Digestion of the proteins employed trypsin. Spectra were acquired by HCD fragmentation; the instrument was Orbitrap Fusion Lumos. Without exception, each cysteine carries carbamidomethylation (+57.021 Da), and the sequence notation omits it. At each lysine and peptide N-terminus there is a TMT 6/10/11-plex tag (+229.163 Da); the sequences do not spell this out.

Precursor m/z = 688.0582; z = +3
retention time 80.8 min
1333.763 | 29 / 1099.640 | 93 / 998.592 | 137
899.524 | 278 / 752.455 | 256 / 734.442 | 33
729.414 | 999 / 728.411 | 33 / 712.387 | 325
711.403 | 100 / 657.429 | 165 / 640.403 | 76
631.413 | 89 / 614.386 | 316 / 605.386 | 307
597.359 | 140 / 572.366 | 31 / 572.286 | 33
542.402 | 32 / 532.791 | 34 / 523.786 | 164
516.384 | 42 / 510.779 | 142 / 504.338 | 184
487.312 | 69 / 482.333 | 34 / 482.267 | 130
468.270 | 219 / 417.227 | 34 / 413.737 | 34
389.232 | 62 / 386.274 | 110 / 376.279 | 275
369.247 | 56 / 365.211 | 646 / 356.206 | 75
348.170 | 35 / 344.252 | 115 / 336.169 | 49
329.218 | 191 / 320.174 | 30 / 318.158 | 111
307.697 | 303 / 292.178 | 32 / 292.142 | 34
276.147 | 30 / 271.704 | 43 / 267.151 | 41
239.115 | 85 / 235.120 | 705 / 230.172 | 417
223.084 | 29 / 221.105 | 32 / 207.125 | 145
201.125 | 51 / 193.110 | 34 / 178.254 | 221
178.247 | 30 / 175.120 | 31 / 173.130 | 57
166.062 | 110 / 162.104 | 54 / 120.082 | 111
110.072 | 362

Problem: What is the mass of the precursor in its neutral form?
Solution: Multiplying (m/z − 1.00728) by 3 gives a neutral mass of 2061.153 Da.

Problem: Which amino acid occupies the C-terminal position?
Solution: Lysine [K].

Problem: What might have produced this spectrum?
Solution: RLDDPHTVFFTQK [0.99]

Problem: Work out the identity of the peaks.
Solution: {"110.072": "imm H", "120.082": "imm F", "173.130": "internal-TV-CO", "201.125": "internal-TV", "207.125": "internal-PH-CO", "221.105": "internal-HT-H2O", "230.172": "tag ion", "235.120": "internal-PH", "239.115": "internal-HT", "307.697": "b3++", "318.158": "internal-PHT-H2O", "336.169": "internal-PHT", "356.206": "b4-H2O++", "365.211": "b4++", "376.279": "y1", "386.274": "b1", "413.737": "b5++", "482.267": "b6++", "482.333": "b2-NH3", "487.312": "y2-NH3", "504.338": "y2", "523.786": "b7-H2O++", "532.791": "b7++", "597.359": "b3-NH3", "605.386": "y3", "614.386": "b3", "711.403": "b4-H2O", "712.387": "b4-NH3", "729.414": "b4", "734.442": "y4-H2O", "752.455": "y4", "899.524": "y5", "998.592": "y6", "1099.640": "y7", "1333.763": "y9"}

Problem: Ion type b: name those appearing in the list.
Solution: b1, b3, b4, b5, b6 and b7.

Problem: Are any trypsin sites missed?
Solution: 1 altogether: after R1.